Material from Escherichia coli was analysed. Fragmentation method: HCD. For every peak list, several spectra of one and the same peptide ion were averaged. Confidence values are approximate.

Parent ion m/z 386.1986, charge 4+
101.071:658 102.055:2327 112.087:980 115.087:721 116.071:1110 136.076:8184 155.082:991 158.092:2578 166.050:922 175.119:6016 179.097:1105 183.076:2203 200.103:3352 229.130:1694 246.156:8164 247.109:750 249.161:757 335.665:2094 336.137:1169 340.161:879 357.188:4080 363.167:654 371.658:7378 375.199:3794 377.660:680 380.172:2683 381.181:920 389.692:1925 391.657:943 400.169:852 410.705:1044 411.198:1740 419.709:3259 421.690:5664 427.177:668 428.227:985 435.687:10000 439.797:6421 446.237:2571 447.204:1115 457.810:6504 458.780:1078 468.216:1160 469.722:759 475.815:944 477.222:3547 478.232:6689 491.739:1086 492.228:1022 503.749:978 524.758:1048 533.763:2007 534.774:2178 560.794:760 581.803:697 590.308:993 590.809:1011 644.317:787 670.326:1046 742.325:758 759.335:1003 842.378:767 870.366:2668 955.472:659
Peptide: AQYLIDQLLAEAR with a potassium ion in place of a proton (+37.956 Da); the site is not settled, 99%
Matched peaks:
* 175.119 = y1 +R
* 246.156 = y2 +A
* 375.199 = y3 +E
* 446.237 = y4 +A
* 477.222 = y8++
* 533.763 = y9++ +I
* 590.308 = y10++ +L
* 200.103 = b2 +AQ
* 363.167 = b3 +Y
* 742.325 = b6 +LID[Cation:K]
* 870.366 = b7 +Q
* 158.092 = y1-NH3
* 229.130 = y2-NH3
* 357.188 = y3-H2O
* 179.097 = y3-H2O++
* 428.227 = y4-H2O
* 468.216 = y8-H2O++
* 524.758 = y9-H2O++
* 581.803 = y10-NH3++
* 183.076 = b2-NH3
* 842.378 = a7
* 101.071 = imm Q
* 102.055 = imm E
* 112.087 = imm R-NH3
* 136.076 = imm Y
* 590.809 = y10++ isotope